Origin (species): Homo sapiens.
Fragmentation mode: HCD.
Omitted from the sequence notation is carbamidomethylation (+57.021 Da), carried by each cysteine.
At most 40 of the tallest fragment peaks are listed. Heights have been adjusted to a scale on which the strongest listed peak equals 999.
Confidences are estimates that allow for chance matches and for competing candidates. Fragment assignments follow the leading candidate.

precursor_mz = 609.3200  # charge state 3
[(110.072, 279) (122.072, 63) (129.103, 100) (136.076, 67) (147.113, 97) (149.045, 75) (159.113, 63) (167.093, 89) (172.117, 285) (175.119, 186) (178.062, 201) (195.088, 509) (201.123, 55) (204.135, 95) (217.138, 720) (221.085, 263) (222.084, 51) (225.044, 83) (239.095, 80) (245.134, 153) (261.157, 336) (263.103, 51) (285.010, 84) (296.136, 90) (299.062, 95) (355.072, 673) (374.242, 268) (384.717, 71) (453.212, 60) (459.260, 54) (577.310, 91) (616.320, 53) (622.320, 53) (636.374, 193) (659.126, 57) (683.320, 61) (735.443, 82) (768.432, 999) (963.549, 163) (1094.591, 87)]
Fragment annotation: 147.113 [y1], 204.135 [y2], 261.157 [y3], 374.242 [y4], 636.374 [y6], 735.443 [y7], 963.549 [y9], 1094.591 [y10], 195.088 [b2], 296.136 [b3], 129.103 [y1-H2O], 577.310 [b6-H2O], 167.093 [a2], 110.072 [immonium H], 136.076 [immonium Y]
Top candidate: GHTVLSHMDLVYVIGGK
How sure: 90%
Other possibilities: n/a
Mods: none; Precursor error: -9.6 ppm; Explained intensity: 36%; Source protein: Kelch-like protein 40 (KLHL40, Q2TBA0); Residues: 454-470; Taxon: Homo sapiens; Neutral mass: 1824.938 Da; Stretches of unproven order: G1-H2, V4-H7, D9-L10, Y12-V13